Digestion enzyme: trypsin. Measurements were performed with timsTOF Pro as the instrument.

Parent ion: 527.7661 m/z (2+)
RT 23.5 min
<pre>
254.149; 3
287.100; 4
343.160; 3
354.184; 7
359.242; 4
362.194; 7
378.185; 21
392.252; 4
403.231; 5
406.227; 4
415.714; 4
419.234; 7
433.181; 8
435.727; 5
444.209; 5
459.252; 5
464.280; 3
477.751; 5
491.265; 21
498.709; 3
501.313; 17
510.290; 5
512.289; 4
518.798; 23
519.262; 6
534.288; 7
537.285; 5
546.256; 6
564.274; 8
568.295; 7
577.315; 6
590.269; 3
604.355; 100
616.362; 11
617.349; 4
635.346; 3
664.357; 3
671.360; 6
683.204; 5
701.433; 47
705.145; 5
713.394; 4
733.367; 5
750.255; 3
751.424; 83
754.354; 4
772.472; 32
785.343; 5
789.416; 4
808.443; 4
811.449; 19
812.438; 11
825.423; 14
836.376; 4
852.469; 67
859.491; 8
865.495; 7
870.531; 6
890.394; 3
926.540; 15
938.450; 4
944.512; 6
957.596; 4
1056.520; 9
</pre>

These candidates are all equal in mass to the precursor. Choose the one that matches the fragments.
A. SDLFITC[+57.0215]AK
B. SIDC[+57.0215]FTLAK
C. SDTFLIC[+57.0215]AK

The answer is SDTFLIC[+57.0215]AK, option C.

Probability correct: 0.99
Peak labels:
604.355  y(5)
751.424  y(6)
852.469  y(7)
491.265  y(4)
378.185  y(3)
564.274  b(5)
433.181  b(4)-H2O
546.256  b(5)-H2O
519.262  prec-NH3^2